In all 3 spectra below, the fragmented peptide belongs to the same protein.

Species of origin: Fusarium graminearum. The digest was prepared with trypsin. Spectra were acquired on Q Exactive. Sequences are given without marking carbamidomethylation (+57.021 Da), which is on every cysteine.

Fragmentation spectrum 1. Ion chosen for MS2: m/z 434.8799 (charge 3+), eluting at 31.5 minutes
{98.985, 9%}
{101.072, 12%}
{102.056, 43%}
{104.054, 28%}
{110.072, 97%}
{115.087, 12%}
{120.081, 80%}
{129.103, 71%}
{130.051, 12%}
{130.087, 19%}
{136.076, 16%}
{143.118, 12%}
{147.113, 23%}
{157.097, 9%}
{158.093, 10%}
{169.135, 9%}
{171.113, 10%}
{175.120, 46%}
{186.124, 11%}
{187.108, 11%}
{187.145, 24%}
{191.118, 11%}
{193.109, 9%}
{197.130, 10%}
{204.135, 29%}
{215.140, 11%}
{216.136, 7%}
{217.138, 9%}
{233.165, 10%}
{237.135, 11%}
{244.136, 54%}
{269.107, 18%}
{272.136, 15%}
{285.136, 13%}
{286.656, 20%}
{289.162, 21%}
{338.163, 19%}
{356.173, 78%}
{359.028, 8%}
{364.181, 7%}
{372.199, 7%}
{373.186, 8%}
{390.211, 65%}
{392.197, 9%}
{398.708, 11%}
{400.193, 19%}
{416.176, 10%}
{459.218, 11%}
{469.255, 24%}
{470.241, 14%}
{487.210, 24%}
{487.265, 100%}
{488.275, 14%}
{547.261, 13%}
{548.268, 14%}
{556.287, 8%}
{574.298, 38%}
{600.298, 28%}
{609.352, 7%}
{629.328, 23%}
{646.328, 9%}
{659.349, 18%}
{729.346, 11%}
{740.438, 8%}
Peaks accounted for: 175.12 (y1 +R), 289.16 (y2 +N), 390.21 (y3 +T), 487.27 (y4 +P), 244.14 (y4^2+), 574.30 (y5 +S), 356.17 (b3 +AFH), 487.21 (b4 +M), 600.30 (b5 +L), 729.35 (b6 +E), 158.09 (y1-NH3), 272.14 (y2-NH3), 372.20 (y3-H2O), 373.19 (y3-NH3), 469.26 (y4-H2O), 470.24 (y4-NH3), 556.29 (y5-H2O), 338.16 (b3-H2O), 191.12 (a2), 459.22 (a4), 269.11 (int(HM)), 285.14 (int(FH)), 416.18 (int(FHM)), 102.06 (E immonium), 104.05 (M immonium), 110.07 (H immonium), 120.08 (F immonium)
Likeliest peptide: AFHMLESPTNR
Reliability: near certain, 99%
Runners-up: none in contention

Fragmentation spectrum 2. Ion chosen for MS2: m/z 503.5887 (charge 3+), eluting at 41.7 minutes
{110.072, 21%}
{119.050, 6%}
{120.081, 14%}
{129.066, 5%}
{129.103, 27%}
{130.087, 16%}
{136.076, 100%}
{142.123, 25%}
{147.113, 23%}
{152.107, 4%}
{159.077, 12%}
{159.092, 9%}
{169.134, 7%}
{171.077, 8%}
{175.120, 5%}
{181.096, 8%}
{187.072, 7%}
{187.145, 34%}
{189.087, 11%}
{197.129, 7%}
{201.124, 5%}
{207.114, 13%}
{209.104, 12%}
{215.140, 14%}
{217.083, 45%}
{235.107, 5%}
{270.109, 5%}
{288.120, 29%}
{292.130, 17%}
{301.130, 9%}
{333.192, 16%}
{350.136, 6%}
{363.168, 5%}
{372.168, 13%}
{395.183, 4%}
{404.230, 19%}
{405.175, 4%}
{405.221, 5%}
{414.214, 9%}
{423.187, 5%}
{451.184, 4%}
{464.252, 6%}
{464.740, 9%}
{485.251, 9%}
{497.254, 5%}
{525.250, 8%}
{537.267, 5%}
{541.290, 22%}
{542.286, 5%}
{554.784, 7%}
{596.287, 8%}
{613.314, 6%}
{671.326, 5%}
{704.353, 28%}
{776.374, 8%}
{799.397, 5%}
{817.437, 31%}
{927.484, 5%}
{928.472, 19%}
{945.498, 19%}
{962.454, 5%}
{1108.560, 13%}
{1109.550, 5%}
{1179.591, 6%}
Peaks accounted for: 147.11 (y1 +K), 333.19 (y2 +W), 404.23 (y3 +A), 541.29 (y4 +H), 704.35 (y5 +Y), 817.44 (y6 +L), 945.50 (y7 +Q), 1108.56 (y8 +Y), 554.78 (y8^2+), 1179.59 (y9 +A), 215.14 (b2 +IT), 129.10 (y1-H2O), 130.09 (y1-NH3), 928.47 (y7-NH3), 464.74 (y7-NH3^2+), 197.13 (b2-H2O), 187.15 (a2), 159.08 (int(DA-CO)), 187.07 (int(DA)), 189.09 (int(TD-CO)), 207.11 (int(AY-CO)), 209.10 (int(HA)), 217.08 (int(TD)), 235.11 (int(AY)), 270.11 (int(TDA-H2O)), 288.12 (int(TDA)), 292.13 (int(YQ)), 301.13 (int(YH)), 350.14 (int(DAY)), 363.17 (int(AYQ)), 372.17 (int(YHA)), 395.18 (int(HAW)), 414.21 (int(LYH)), 451.18 (int(TDAY)), 485.25 (int(LYHA)), 110.07 (H immonium), 136.08 (Y immonium), 159.09 (W immonium)
Likeliest peptide: ITDAYQLYHAWK
Reliability: near certain, 99%
Runners-up: none in contention

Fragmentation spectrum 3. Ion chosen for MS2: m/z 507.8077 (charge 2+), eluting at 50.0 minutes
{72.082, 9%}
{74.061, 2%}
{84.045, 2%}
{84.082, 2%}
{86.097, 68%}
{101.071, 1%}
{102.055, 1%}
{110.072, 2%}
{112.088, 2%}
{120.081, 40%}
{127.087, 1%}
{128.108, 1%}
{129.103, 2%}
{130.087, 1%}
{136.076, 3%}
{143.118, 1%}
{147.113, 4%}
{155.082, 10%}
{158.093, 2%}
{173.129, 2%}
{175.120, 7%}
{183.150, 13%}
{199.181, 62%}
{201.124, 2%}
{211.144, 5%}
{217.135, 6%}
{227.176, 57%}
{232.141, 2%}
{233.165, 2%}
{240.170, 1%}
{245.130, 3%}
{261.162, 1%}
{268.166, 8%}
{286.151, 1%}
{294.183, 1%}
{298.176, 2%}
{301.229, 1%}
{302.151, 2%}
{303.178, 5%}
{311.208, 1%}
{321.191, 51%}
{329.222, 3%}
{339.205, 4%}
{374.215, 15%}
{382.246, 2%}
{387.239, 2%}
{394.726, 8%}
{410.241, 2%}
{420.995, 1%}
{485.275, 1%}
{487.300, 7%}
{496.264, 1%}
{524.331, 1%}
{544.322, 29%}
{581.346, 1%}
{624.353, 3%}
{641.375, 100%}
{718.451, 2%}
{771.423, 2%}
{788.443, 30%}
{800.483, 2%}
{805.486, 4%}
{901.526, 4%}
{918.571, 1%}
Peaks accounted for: 175.12 (y1 +R), 232.14 (y2 +G), 303.18 (y3 +A), 374.22 (y4 +A), 487.30 (y5 +L), 544.32 (y6 +G), 641.38 (y7 +P), 321.19 (y7^2+), 788.44 (y8 +F), 394.73 (y8^2+), 901.53 (y9 +L), 227.18 (b2 +IL), 158.09 (y1-NH3), 286.15 (y3-NH3), 624.35 (y7-NH3), 771.42 (y8-NH3), 199.18 (a2), 127.09 (int(PG-CO)), 155.08 (int(PG)), 217.14 (int(FP-CO)), 233.17 (int(LF-CO)), 245.13 (int(FP)), 261.16 (int(LF)), 268.17 (int(PGL)), 302.15 (int(FPG)), 339.21 (int(PGLA)), 410.24 (int(PGLAA)), 86.10 (L/I immonium), 112.09 (R-NH3 immonium), 120.08 (F immonium)
Likeliest peptide: ILFPGLAAGR
Reliability: near certain, 99%
Runners-up: none in contention
Likely also present: PISPILTFK [z=2] - 147.11 (y1), 211.14 (b2), 294.18 (y2), 298.18 (b3), 718.45 (y6), 805.49 (y7), 918.57 (y8)

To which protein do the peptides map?
C3H1-type domain-containing protein (FUG_LOCUS356030, A0A4E9E040, Gibberella zeae).

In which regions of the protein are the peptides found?
ITDAYQLYHAWK (47-58), AFHMLESPTNR (199-209), ILFPGLAAGR (239-248).

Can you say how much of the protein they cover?
They cover 33 of 1161 residues (3%).